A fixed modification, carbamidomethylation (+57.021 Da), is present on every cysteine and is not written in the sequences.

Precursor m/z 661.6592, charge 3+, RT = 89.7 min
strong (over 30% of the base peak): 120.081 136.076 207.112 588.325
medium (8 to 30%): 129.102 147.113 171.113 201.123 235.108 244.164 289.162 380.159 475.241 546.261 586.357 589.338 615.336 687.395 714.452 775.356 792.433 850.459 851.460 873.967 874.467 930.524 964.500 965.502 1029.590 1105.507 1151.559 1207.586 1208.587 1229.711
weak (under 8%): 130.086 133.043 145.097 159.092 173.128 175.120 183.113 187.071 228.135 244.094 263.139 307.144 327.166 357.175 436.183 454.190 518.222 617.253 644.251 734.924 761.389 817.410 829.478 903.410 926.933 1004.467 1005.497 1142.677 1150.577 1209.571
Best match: LSFTGTTAVTTQCGQWPK
Probability: 0.90
Close rivals: -
Chemical formula: C87H135N23O28S
Theoretical neutral mass: 1981.9568 Da
Precursor mass error: -0.5 ppm
Share of listed intensity explained: 31%
Cleavages seen: 7 of 17
Fragment assignments: 120.081 immonium F; 129.102 y1-H2O; 130.086 y1-NH3; 133.043 immonium C(cam); 147.113 y1; 159.092 immonium W; 173.128 a2; 183.113 b2-H2O; 201.123 b2; 207.112 y3-NH3²⁺; 244.164 y2; 761.389 b8-H2O; 775.356 y6; 903.410 y7; 926.933 y17-NH3²⁺; 1004.467 y8; 1105.507 y9
Further peaks fit a co-eluting peptide: LGGENYVLWGGR, 2+, precursor 660.84. Ions: 171.113 b2; 175.120 y1; 228.135 b3; 289.162 y3; 357.175 b4; 475.241 y4; 588.325 y5; 687.395 y6; 850.459 y7; 964.500 y8; 1207.586 y11

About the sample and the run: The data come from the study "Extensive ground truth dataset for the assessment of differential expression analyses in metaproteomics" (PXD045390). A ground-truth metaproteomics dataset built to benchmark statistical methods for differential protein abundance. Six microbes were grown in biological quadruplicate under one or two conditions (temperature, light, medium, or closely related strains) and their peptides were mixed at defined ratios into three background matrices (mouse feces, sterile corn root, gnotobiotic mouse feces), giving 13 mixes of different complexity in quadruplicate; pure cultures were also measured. Digest: trypsin. The measurements used Orbitrap Exploris 480 as the mass spectrometer and HCD for fragmentation.